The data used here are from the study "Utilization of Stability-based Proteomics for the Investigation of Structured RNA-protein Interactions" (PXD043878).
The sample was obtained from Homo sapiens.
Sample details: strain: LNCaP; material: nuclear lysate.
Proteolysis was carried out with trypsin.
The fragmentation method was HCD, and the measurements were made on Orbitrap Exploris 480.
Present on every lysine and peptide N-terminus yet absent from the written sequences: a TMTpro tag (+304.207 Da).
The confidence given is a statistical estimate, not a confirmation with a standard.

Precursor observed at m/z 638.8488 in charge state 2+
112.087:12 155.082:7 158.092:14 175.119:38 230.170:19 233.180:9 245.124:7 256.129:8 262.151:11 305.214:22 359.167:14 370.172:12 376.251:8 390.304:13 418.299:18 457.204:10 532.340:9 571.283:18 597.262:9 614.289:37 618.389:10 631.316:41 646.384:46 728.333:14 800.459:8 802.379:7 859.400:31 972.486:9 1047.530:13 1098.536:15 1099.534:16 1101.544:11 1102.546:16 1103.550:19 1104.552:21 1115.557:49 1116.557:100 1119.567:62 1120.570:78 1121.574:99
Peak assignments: [(175.119, "y1 +R"), (262.151, "y2 +S"), (631.316, "y6"), (802.379, "y8 +GN"), (859.400, "y9 +G"), (418.299, "b1 +L"), (532.340, "b3 +GG"), (646.384, "b4 +N"), (800.459, "b6 +PG"), (158.092, "y1-NH3"), (245.124, "y2-NH3"), (359.167, "y3-NH3"), (614.289, "y6-NH3"), (728.333, "y7-NH3"), (390.304, "a1"), (618.389, "a4"), (256.129, "PGT internal"), (370.172, "NPGT internal"), (457.204, "PGTNS internal"), (112.087, "imm(R-NH3)"), (305.214, "cleaved tag")]
Proposed peptide: LGGNPGTNSR
P(correct): 99%
Modifications: only the fixed ones | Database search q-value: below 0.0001 | From protein: SWI/SNF-related matrix-associated actin-dependent regulator of chromatin subfamily E member 1 (SMARCE1, Q969G3) | Residues: 41-50